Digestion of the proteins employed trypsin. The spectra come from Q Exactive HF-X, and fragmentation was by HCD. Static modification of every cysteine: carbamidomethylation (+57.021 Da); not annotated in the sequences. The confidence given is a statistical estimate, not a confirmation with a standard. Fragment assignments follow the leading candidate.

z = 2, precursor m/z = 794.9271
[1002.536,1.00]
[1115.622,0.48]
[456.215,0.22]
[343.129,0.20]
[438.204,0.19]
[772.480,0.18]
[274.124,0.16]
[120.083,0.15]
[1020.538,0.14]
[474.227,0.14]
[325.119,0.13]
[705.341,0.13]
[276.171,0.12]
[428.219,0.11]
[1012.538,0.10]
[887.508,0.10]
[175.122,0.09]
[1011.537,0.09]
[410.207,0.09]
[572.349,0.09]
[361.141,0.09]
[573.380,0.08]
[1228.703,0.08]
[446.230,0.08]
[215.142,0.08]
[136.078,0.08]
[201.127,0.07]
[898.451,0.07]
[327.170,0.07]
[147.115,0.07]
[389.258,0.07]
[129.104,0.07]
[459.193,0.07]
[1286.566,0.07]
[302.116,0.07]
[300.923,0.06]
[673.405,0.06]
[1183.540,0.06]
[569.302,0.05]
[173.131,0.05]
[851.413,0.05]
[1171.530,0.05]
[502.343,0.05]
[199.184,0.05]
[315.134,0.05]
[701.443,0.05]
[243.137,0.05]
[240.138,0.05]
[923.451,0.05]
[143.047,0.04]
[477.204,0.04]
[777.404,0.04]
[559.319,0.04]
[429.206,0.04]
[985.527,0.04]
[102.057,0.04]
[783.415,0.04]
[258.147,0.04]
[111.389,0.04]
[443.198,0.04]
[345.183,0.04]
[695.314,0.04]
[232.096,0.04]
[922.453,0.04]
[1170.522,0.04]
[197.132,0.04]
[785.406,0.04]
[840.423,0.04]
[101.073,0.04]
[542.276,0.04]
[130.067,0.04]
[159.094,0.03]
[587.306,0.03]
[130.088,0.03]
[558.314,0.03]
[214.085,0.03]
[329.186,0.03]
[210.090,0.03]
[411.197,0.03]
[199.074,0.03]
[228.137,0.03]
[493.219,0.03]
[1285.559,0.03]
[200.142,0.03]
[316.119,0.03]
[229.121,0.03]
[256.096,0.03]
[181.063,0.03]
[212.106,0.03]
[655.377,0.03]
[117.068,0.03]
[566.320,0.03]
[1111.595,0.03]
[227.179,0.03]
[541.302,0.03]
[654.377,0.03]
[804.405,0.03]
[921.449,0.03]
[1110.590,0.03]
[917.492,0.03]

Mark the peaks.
{"imm Q": 101.073, "a1": 102.057, "internal-SL-CO": 173.131, "y1": 175.122, "internal-IT-H2O": 197.132, "b2-H2O": 199.074, "internal-LI-CO": 199.184, "internal-SL": 201.127, "internal-SGS-H2O": 214.085, "internal-IT": 215.142, "internal-LI": 227.179, "internal-IN(+0.98)": 229.121, "internal-SGS": 232.096, "internal-GSL-H2O": 240.138, "b3-H2O": 256.096, "internal-GSL": 258.147, "y2": 276.171, "internal-DAQ": 315.134, "b4-H2O": 343.129, "internal-SGSL": 345.183, "b4": 361.141, "y3": 389.258, "a5": 446.230, "b5-H2O": 456.215, "b5": 474.227, "y4": 502.343, "y10²⁺": 558.314, "b6-H2O": 569.302, "y5": 573.380, "y6": 701.443, "y7": 772.480, "y8": 887.508, "y9": 1002.536, "y10": 1115.622, "y11": 1228.703}

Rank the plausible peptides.
#1 ESGSLIN(+0.98)DAQALITR (high)

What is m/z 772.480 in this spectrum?
The ion y7 gives the peak at m/z 772.480; it corresponds to the last 7 residues (AQALITR), charge 1+.

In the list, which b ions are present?
b4 and b5.

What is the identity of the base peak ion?
The ion y9 gives the peak at m/z 1002.536; it corresponds to the last 9 residues (NDAQALITR), charge 1+.